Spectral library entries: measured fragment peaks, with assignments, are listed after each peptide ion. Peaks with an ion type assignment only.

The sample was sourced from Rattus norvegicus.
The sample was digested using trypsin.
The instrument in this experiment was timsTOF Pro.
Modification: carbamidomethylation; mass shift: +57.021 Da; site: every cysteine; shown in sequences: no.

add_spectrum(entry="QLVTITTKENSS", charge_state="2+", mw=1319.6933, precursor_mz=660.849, peaks={214.154: (18, "a2"), 224.139: (6, "b2-H2O"), 225.120: (10, "b2-NH3"), 242.149: (25, "b2"), 324.188: (25, "b3-NH3"), 341.215: (39, "b3"), 414.270: (7, "a4"), 424.249: (13, "b4-H2O"), 425.237: (25, "b4-NH3"), 442.265: (18, "b4"), 459.219: (6, "int. KENS"), 481.738: (10, "y9-H2O++"), 531.278: (10, "y10-H2O++"), 537.335: (13, "b5-H2O"), 538.323: (6, "b5-NH3"), 546.247: (6, "y5-H2O"), 555.805: (8, "b10-H2O++"), 564.262: (18, "y5"), 599.812: (11, "b11-NH3++"), 639.368: (15, "b6-NH3"), 651.843: (100, "precursor-H2O++"), 665.303: (52, "y6"), 749.325: (25, "y7-NH3"), 766.351: (97, "y7"), 879.433: (39, "y8"), 980.477: (63, "y9"), 1079.548: (41, "y10")})
Estimated probability: 0.99

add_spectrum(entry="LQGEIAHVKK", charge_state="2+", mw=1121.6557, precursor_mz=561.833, peaks={225.120: (2, "b2-NH3"), 242.150: (8, "b2"), 275.207: (5, "y2"), 299.170: (4, "b3"), 300.155: (2, "int. GEI"), 308.169: (3, "int. AHV"), 315.127: (3, "int. QGE"), 322.184: (2, "int. IAH"), 374.273: (4, "y3"), 400.218: (3, "a4"), 410.199: (3, "b4-H2O"), 411.182: (2, "b4-NH3"), 421.251: (3, "int. IAHV"), 428.211: (5, "b4"), 436.266: (3, "int. AHVK"), 441.262: (3, "y8++"), 451.229: (2, "int. EIAH"), 496.286: (21, "y9-H2O++"), 496.780: (28, "y9-NH3++"), 505.290: (13, "y9++"), 511.332: (16, "y4"), 582.368: (24, "y5"), 695.451: (21, "y6"), 721.391: (3, "a7"), 749.388: (8, "b7"), 820.462: (2, "a8"), 824.493: (8, "y7"), 848.452: (4, "b8"), 863.503: (4, "y8-H2O"), 881.512: (100, "y8"), 976.552: (2, "b9"), 992.547: (11, "y9-NH3"), 1009.568: (6, "y9"), 1010.572: (7, "y9 isotope")})
Estimated probability: 0.99

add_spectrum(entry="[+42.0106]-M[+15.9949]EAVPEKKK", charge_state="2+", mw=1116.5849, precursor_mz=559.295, peaks={257.197: (5, "y2-H2O"), 275.201: (8, "y2"), 319.091: (22, "b2"), 355.196: (13, "int. PEK"), 362.137: (3, "a3"), 390.131: (42, "b3"), 403.300: (15, "y3"), 425.200: (4, "b4-CH4SO"), 454.261: (4, "int. VPEK"), 456.263: (5, "y8-NH3++"), 489.192: (4, "b4"), 514.327: (4, "y4-H2O"), 527.296: (24, "precursor-CH4SO++"), 532.342: (5, "y4"), 550.285: (4, "precursor-H2O++"), 586.240: (3, "b5"), 611.389: (6, "y5-H2O"), 629.393: (100, "y5"), 710.459: (4, "y6-H2O"), 728.458: (31, "y6"), 799.497: (15, "y7"), 911.527: (5, "y8-NH3"), 928.536: (29, "y8")})
Estimated probability: 0.99

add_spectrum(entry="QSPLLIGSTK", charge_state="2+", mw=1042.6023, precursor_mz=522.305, peaks={248.161: (18, "y2"), 296.120: (20, "b3-NH3"), 324.225: (16, "int. PLL"), 335.196: (25, "y3"), 359.189: (9, "int. IGST"), 374.198: (10, "y4-H2O"), 392.214: (54, "y4"), 397.277: (5, "int. LLIG"), 408.219: (13, "b4-H2O"), 409.202: (10, "b4-NH3"), 414.761: (48, "y8++"), 505.294: (92, "y5"), 513.299: (54, "precursor-H2O++"), 513.798: (83, "precursor-NH3++"), 581.360: (7, "int. PLLIGS"), 600.368: (6, "y6-H2O"), 618.378: (98, "y6"), 731.465: (20, "y7"), 810.503: (17, "y8-H2O"), 828.509: (100, "y8"), 915.537: (13, "y9")})
Estimated probability: 0.99